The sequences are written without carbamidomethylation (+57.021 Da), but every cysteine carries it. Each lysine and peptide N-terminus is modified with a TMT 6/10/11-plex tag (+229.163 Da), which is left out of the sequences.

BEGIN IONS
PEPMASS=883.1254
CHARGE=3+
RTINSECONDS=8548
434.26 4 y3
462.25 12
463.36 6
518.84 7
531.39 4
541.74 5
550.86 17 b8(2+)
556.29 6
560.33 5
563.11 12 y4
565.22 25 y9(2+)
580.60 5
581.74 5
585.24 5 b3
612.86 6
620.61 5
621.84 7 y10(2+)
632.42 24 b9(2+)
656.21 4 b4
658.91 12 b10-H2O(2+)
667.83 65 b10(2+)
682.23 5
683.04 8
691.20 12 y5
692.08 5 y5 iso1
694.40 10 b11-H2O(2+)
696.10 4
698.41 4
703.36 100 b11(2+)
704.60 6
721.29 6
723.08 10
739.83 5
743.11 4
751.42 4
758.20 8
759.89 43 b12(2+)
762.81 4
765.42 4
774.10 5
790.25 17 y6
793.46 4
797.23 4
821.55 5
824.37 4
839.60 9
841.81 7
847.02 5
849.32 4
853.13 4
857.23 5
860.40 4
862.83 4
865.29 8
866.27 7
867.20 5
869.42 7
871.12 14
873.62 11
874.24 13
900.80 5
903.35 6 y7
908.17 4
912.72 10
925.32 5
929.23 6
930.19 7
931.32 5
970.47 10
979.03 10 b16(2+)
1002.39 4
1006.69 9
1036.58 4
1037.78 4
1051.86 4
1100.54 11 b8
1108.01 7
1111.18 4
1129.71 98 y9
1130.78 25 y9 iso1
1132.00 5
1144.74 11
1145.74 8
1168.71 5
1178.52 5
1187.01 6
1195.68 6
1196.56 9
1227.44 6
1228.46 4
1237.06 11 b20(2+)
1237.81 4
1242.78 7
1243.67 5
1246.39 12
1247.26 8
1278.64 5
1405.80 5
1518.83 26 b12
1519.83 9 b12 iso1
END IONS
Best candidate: LLEASNNEYAALPEIVQEQMR [secure, 99%]
Elemental formula: C112[13C]4H188N29[15N]O38S | Precursor mass error: +0.7 ppm | Intensity explained: 54% | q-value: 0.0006 | Observed mass: 2646.354 Da | Termini: one end was not made by the enzyme

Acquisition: Material from Paratrimastix pyriformis was analysed. For digestion, trypsin was used. Instrument used: Orbitrap Fusion. Fragmentation used: CID. MS2 resolution: low (0.5 m/z tolerance).